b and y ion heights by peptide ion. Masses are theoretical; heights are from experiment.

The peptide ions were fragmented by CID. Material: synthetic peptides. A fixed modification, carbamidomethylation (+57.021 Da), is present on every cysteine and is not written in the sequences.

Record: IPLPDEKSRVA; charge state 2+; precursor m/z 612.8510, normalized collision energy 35
(189.12 1) = y2 | (211.14 14) = b2 | (280.68 1) = y5 2+ | (324.23 12) = b3 | (345.20 4) = y6 2+ |
(345.22 4) = y3 | (402.71 3) = y7 2+ | (421.28 1) = b4 | (432.26 7) = y4 | (451.24 80) = y8 2+ |
(507.78 39) = y9 2+ | (518.79 10) = b9 2+ | (536.31 7) = b5 | (556.31 100) = y10 2+ | (560.35 11) = y5 |
(568.33 15) = b10 2+ | (665.35 4) = b6 | (689.39 18) = y6 | (793.45 2) = b7 | (804.42 6) = y7 |
(880.48 1) = b8 | (901.47 95) = y8 | (1014.56 18) = y9 | (1036.58 1) = b9 | (1111.61 3) = y10 |
(1135.65 1) = b10

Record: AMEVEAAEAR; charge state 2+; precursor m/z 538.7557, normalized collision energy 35
(175.12 20) = y1 | (203.08 28) = b2 | (246.16 23) = y2 | (259.14 1) = y5 2+ | (323.66 1) = y6 2+ |
(332.13 39) = b3 | (373.20 1) = y7 2+ | (375.20 43) = y3 | (431.20 41) = b4 | (437.72 20) = y8 2+ |
(446.24 53) = y4 | (503.24 9) = y9 2+ | (517.27 62) = y5 | (560.24 25) = b5 | (631.28 30) = b6 |
(646.32 100) = y6 | (702.31 27) = b7 | (745.38 62) = y7 | (831.36 16) = b8 | (874.43 76) = y8 |
(902.39 6) = b9 | (1005.47 1) = y9

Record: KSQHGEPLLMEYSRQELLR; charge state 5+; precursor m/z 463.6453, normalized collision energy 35
(161.09 1) = b4 3+ | (175.12 4) = y1 | (180.10 1) = b5 3+ | (201.15 1) = y3 2+ | (216.13 1) = b2 |
(223.11 1) = b6 3+ | (241.13 1) = b4 2+ | (272.17 1) = y6 3+ | (288.20 4) = y2 | (293.16 1) = b8 3+ |
(301.18 1) = y7 3+ | (329.70 2) = y5 2+ | (330.85 4) = b9 3+ | (334.16 1) = b6 2+ | (355.53 15) = y8 3+ |
(374.53 6) = b10 3+ | (382.69 2) = b7 2+ | (398.55 7) = y9 3+ | (401.29 5) = y3 | (407.75 5) = y6 2+ |
(417.54 13) = b11 3+ | (439.23 33) = b8 2+ | (442.23 27) = y10 3+ | (451.26 25) = y7 2+ | (471.90 5) = b12 3+ |
(495.77 100) = b9 2+ | (500.91 3) = b13 3+ | (517.62 4) = y12 3+ | (530.33 3) = y4 | (532.80 60) = y8 2+ |
(538.27 2) = b5 | (552.94 2) = b14 3+ | (561.29 63) = b10 2+ | (595.63 4) = b15 3+ | (597.32 61) = y9 2+ |
(625.81 26) = b11 2+ | (638.64 4) = b16 3+ | (657.68 1) = y16 3+ | (658.39 1) = y5 | (662.84 31) = y10 2+ |
(667.32 1) = b6 | (676.34 1) = b17 3+ | (700.36 2) = y17 3+ | (707.35 2) = b12 2+ | (714.03 2) = b18 3+ |
(719.38 1) = y11 2+ | (729.37 1) = y18 3+ | (764.37 1) = b7 | (814.49 1) = y6 | (824.45 1) = y13 2+ |
(877.45 1) = b8 | (901.52 1) = y7 | (917.48 1) = y15 2+ | (957.46 1) = b16 2+ | (986.01 1) = y16 2+ |
(990.54 1) = b9

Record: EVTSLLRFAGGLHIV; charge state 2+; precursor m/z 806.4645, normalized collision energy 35
(231.17 1) = y2 | (330.17 1) = b3 | (368.23 3) = y3 | (417.20 1) = b4 | (481.31 1) = y4 |
(485.29 1) = y9 2+ | (509.29 1) = b9 2+ | (530.28 1) = b5 | (538.33 1) = y5 | (541.83 1) = y10 2+ |
(566.31 1) = b11 2+ | (595.36 4) = y6 | (598.37 1) = y11 2+ | (622.85 1) = b12 2+ | (641.89 2) = y12 2+ |
(643.37 1) = b6 | (666.39 2) = y7 | (691.38 100) = b13 2+ | (741.94 2) = y14 2+ | (747.92 59) = b14 2+ |
(799.47 2) = b7 | (813.46 1) = y8 | (946.54 2) = b8 | (969.56 3) = y9 | (1017.57 8) = b9 |
(1074.59 3) = b10 | (1082.65 3) = y10 | (1131.62 3) = b11 | (1195.73 1) = y11 | (1244.70 24) = b12 |
(1282.76 1) = y12 | (1381.76 2) = b13 | (1383.81 1) = y13

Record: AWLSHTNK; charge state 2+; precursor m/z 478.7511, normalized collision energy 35
(147.11 1) = y1 | (250.13 1) = y4 2+ | (258.12 66) = b2 | (261.16 4) = y2 | (293.65 1) = y5 2+ |
(298.15 1) = b5 2+ | (348.68 1) = b6 2+ | (350.19 9) = y6 2+ | (362.20 9) = y3 | (371.21 10) = b3 |
(405.70 1) = b7 2+ | (443.23 20) = y7 2+ | (458.24 3) = b4 | (499.26 9) = y4 | (586.29 59) = y5 |
(595.30 3) = b5 | (696.35 4) = b6 | (699.38 100) = y6 | (810.39 5) = b7 | (885.46 1) = y7

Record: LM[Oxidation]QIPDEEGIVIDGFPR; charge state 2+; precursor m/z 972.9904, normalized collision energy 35
(272.17 1) = y2 | (389.19 16) = b3 | (419.24 1) = y3 | (476.26 15) = y4 | (487.28 1) = y9 2+ |
(502.27 24) = b4 | (591.29 11) = y5 | (599.32 1) = b5 | (616.32 1) = y11 2+ | (704.37 12) = y6 |
(714.35 1) = b6 | (722.36 5) = y13 2+ | (778.90 1) = y14 2+ | (803.44 20) = y7 | (843.39 9) = b7 |
(916.45 3) = y16 2+ | (916.53 3) = y8 | (1029.46 1) = b9 | (1102.59 6) = y10 | (1142.54 8) = b10 |
(1231.63 5) = y11 | (1241.61 6) = b11 | (1346.66 2) = y12 | (1354.69 5) = b12 | (1443.71 100) = y13 |
(1469.72 4) = b13 | (1526.74 1) = b14 | (1556.80 4) = y14 | (1673.81 3) = b15 | (1684.85 3) = y15 |
(1770.86 1) = b16

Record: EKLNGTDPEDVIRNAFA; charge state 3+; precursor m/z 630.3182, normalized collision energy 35
(186.12 1) = b3 2+ | (237.12 7) = y2 | (243.14 1) = b4 2+ | (258.14 1) = b2 | (308.16 1) = y3 |
(322.17 1) = b6 2+ | (346.20 1) = y6 2+ | (371.23 1) = b3 | (379.69 1) = b7 2+ | (422.20 1) = y4 |
(428.21 1) = b8 2+ | (453.25 1) = y8 2+ | (485.27 2) = b4 | (492.74 1) = b9 2+ | (542.29 2) = b5 |
(550.25 5) = b10 2+ | (566.29 10) = y10 2+ | (578.30 5) = y5 | (623.81 3) = y11 2+ | (643.34 1) = b6 |
(656.33 3) = b12 2+ | (674.33 1) = y12 2+ | (691.39 8) = y6 | (702.84 1) = y13 2+ | (734.38 9) = b13 2+ |
(758.37 5) = b7 | (790.46 3) = y7 | (791.40 9) = b14 2+ | (816.40 2) = y15 2+ | (826.92 100) = b15 2+ |
(855.42 1) = b8 | (880.45 1) = y16 2+ | (900.45 38) = b16 2+ | (905.48 2) = y8 | (984.46 1) = b9 |
(1034.53 1) = y9 | (1099.49 1) = b10 | (1131.58 1) = y10 | (1198.56 1) = b11

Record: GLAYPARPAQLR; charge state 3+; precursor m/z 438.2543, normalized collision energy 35
(144.61 1) = y2 2+ | (171.11 15) = b2 | (175.12 1) = y1 | (242.15 12) = b3 | (244.15 1) = y4 2+ |
(288.20 1) = y2 | (292.68 1) = y5 2+ | (365.21 5) = b7 2+ | (370.73 1) = y6 2+ | (405.21 17) = b4 |
(406.25 5) = y7 2+ | (416.26 1) = y3 | (454.77 76) = y8 2+ | (487.30 1) = y4 | (502.27 1) = b5 |
(536.31 59) = y9 2+ | (571.83 100) = y10 2+ | (584.35 2) = y5 | (628.37 1) = y11 2+ | (729.40 2) = b7 |
(1071.61 1) = y9

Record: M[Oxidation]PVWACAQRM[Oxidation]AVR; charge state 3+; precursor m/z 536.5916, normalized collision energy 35
(173.12 1) = y3 2+ | (175.12 8) = y1 | (245.10 9) = b2 | (274.19 1) = y2 | (324.68 6) = y5 2+ |
(344.16 13) = b3 | (345.22 3) = y3 | (388.71 6) = y6 2+ | (424.23 9) = y7 2+ | (492.26 13) = y4 |
(504.25 47) = y8 2+ | (539.77 4) = y9 2+ | (601.28 14) = b5 | (632.81 100) = y10 2+ | (648.36 2) = y5 |
(682.34 53) = y11 2+ | (717.33 5) = b12 2+ | (730.87 34) = y12 2+ | (761.31 1) = b6 | (776.42 1) = y6 |
(832.35 1) = b7 | (847.46 2) = y7 | (960.41 1) = b8 | (1007.49 1) = y8 | (1078.52 1) = y9

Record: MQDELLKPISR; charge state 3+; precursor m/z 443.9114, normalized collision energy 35
(175.12 2) = y1 | (188.12 1) = y3 2+ | (236.65 6) = y4 2+ | (260.11 10) = b2 | (262.15 2) = y2 |
(300.70 2) = y5 2+ | (357.24 1) = y6 2+ | (375.13 4) = b3 | (375.24 4) = y3 | (413.78 7) = y7 2+ |
(429.72 1) = b7 2+ | (472.29 26) = y4 | (478.25 8) = b8 2+ | (478.30 8) = y8 2+ | (504.18 2) = b4 |
(534.79 1) = b9 2+ | (535.81 100) = y9 2+ | (578.31 1) = b10 2+ | (599.84 64) = y10 2+ | (600.38 51) = y5 |
(617.26 1) = b5 | (713.47 2) = y6 | (730.34 5) = b6 | (826.55 1) = y7 | (858.44 1) = b7 |
(955.49 1) = b8 | (955.59 1) = y8